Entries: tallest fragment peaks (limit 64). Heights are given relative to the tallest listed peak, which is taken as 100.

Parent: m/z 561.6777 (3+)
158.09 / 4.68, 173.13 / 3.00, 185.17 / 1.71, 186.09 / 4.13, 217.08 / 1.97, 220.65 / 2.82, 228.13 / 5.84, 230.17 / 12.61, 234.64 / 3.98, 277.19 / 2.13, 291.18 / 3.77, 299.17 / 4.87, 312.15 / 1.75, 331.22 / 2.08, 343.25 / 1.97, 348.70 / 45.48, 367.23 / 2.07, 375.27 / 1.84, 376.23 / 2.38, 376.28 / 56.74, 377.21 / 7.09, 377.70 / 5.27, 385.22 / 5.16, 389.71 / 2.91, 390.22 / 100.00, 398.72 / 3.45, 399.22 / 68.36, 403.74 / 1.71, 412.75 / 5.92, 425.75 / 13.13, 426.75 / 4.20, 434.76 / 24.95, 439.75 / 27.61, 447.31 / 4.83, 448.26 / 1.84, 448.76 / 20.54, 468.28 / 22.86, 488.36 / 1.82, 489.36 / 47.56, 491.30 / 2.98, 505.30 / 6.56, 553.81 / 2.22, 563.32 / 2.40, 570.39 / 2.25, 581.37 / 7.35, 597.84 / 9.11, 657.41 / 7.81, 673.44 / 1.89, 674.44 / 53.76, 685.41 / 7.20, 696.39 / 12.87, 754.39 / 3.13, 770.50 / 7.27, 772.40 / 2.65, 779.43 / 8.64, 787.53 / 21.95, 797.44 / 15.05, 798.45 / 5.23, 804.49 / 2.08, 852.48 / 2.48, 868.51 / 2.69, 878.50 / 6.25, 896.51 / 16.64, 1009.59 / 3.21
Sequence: (tmt)-THIDTVINALK(tmt) (prob. 0.99)
Mods: a TMT 6/10/11-plex tag on the N-terminus and a TMT 6/10/11-plex tag on K11
Formula: C70[13C]8H133N17[15N]2O21
Mass error: -1.2 ppm
Intensity explained: 82%
Protein match: AP-2 complex subunit alpha-1 (Ap2a1, P17426)
Position in protein: 368-378
Observed mass: 1682.011 Da
Residues the ladder does not order: N8-A9
Peak identities: 158.09 [int NA-CO], 186.09 [int NA], 217.08 [int DT], 228.13 [int IN], 230.17 [whole tag], 234.64 [b2^2], 291.18 [b3^2], 299.17 [int INA], 331.22 [b1], 348.70 [b4^2], 376.28 [y1], 390.22 [b5-H2O^2], 399.22 [b5^2], 439.75 [b6-H2O^2], 448.76 [b6^2], 468.28 [b2], 489.36 [y2], 505.30 [b7^2], 553.81 [b8-NH3^2], 581.37 [b3], 597.84 [b9^2], 657.41 [y4-NH3], 674.44 [y4], 696.39 [b4], 770.50 [y5-NH3], 779.43 [b5-H2O], 787.53 [y5], 797.44 [b5], 868.51 [a6], 878.50 [b6-H2O], 896.51 [b6], 1009.59 [b7]

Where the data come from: The biological source of the sample is Mus musculus. Conditions of this sample: material: brain; tmt mix: wobbler and wild type; fraction: 5. Proteolysis was carried out with trypsin. Recorded on Q Exactive.